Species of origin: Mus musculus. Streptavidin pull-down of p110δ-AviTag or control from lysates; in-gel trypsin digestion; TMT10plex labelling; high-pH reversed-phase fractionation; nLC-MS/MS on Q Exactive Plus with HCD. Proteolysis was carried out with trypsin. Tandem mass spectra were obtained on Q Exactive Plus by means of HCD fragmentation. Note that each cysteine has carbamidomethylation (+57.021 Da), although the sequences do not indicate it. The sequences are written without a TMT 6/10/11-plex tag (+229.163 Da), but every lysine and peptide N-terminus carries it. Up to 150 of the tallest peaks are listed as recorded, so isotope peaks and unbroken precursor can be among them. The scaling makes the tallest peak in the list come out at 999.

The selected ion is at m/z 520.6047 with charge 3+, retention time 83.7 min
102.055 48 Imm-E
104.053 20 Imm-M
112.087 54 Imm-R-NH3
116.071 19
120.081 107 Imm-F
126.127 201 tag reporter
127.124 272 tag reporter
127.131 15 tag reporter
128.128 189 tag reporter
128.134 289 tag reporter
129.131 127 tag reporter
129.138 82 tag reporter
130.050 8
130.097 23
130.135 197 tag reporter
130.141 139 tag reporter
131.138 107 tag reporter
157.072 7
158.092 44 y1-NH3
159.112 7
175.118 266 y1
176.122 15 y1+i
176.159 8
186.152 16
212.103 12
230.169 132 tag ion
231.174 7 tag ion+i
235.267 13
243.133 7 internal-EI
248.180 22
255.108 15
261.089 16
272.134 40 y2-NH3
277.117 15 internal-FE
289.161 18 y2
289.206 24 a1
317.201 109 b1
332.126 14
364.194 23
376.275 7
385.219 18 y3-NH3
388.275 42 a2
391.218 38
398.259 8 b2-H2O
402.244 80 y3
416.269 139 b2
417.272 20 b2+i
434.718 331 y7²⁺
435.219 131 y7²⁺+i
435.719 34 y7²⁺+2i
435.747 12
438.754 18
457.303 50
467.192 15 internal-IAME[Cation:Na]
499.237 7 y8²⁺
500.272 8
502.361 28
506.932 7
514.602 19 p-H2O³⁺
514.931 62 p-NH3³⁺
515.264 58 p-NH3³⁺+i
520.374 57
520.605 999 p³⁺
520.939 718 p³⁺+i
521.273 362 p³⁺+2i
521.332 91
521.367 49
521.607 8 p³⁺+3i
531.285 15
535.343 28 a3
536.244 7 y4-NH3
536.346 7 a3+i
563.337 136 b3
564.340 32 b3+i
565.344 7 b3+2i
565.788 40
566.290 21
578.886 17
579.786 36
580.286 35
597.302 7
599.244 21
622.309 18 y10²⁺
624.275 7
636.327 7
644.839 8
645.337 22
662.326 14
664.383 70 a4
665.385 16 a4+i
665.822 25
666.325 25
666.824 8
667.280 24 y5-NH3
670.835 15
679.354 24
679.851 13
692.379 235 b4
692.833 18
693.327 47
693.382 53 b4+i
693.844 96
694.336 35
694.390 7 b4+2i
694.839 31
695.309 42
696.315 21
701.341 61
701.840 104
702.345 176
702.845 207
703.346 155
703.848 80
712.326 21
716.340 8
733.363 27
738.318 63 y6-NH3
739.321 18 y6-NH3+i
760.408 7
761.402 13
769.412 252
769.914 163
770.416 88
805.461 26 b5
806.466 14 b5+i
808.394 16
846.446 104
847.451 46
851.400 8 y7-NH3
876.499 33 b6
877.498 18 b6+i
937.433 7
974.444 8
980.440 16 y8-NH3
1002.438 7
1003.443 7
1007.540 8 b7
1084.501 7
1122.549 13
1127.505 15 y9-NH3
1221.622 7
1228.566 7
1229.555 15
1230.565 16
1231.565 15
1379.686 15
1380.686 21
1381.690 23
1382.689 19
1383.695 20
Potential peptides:
- SVFEIAMELNR and a sodium ion in place of a proton (+21.982 Da), position not fixed by the fragments (confidence 0.90)
Protein match: Lipoamide acyltransferase component of branched-chain alpha-keto acid dehydrogenase complex, mitochondrial (Dbt, P53395) | Organism: Mus musculus | Measured neutral mass: 1558.792 Da